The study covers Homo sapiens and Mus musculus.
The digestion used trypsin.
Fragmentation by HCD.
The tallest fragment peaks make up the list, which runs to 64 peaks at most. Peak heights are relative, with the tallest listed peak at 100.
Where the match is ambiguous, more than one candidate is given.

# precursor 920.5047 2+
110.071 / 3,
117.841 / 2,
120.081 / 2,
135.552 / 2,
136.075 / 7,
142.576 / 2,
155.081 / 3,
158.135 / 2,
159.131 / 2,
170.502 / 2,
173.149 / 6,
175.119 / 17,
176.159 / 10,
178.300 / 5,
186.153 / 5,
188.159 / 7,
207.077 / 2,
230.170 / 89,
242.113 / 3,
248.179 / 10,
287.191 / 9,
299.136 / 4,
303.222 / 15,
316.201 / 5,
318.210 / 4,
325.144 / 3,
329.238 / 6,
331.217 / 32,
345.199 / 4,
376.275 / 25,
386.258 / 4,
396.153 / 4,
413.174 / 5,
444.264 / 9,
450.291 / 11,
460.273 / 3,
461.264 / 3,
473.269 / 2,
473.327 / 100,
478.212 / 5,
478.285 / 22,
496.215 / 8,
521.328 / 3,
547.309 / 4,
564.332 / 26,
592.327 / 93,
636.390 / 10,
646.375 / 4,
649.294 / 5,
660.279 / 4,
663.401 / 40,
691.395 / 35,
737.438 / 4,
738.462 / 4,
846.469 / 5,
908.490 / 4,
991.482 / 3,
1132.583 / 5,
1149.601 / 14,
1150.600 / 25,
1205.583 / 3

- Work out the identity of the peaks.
  473.327 = y2, 592.327 = b3, 230.170 = tag ion, 663.401 = a4, 691.395 = b4, 331.217 = b1, 564.332 = a3, 376.275 = y1, 478.285 = b2, 303.222 = a1, 1149.601 = y9, 450.291 = a2, 636.390 = y3, 136.075 = Imm-Y, 1132.583 = y9-NH3, 413.174 = PGSGN internal, 299.136 = PGSG internal, 737.438 = y4, 460.273 = b2-H2O, 242.113 = PGS internal, 155.081 = PG internal, 120.081 = Imm-F

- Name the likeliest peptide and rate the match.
  1. [TMT6plex]-TFNVPGSGNTYPK[TMT6plex], probability 99%

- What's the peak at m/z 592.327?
  m/z 592.327 is labelled b3, which refers to the first 3 residues (TFN), charge 1+.

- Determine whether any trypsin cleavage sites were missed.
  No missed cleavages.